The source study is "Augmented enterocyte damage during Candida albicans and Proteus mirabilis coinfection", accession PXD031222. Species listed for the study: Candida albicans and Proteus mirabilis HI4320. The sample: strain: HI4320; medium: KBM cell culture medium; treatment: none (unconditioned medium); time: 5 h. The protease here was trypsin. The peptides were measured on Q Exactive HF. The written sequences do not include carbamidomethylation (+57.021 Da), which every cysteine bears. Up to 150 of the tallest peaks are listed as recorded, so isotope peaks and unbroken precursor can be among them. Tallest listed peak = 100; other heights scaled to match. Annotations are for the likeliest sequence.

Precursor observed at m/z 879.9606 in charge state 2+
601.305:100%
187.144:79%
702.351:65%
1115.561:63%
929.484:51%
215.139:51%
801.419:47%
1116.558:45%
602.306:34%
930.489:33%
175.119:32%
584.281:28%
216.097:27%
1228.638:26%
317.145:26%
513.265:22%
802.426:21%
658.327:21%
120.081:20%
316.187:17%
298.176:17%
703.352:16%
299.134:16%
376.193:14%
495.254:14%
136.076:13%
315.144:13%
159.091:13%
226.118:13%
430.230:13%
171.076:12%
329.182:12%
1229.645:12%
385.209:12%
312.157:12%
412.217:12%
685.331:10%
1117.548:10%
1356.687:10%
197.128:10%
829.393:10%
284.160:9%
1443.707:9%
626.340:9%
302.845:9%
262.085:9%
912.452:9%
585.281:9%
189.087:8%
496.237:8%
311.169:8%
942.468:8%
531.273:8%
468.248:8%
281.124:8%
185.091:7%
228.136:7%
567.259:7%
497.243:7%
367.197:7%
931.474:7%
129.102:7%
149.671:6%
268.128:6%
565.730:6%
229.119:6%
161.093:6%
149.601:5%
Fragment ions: 601.31 y5, 187.14 a2, 702.35 y6, 1115.56 y9, 929.48 y8, 215.14 b2, 801.42 y7, 1116.56 y9 M+1, 602.31 y5 M+1, 930.49 y8 M+1, 175.12 y1, 584.28 y5-NH3, 216.10 internal-SQ, 1228.64 y10, 317.15 internal-TSQ, 513.27 b5-H2O, 802.43 y7 M+1, 316.19 b3, 298.18 b3-H2O, 703.35 y6 M+1, 299.13 internal-TSQ-H2O, 376.19 y3, 315.14 internal-WQ, 159.09 imm W, 226.12 internal-PQ, 430.23 internal-LTSQ, 171.08 internal-TS-H2O, 329.18 internal-SQL, 1229.65 y10 M+1, 385.21 b4-H2O, 685.33 y6-NH3, 1356.69 y11, 197.13 b2-H2O, 1443.71 y12, 626.34 b6-H2O, 912.45 y8-NH3, 585.28 y5-NH3 M+1, 189.09 internal-TS, 311.17 internal-SQL-H2O, 531.27 b5, 228.14 internal-QV, 161.09 internal-TS-CO
Match: TLTSQLWQVTPQSNR
Confidence: 0.99
Molecular formula: C76H123N23O25 | Cleavages seen: 11 of 14 | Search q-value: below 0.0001 | Protein: Allophanate hydrolase (PMI3558, B4EWF0) | Taxon: Proteus mirabilis | Measured neutral mass: 1757.907 Da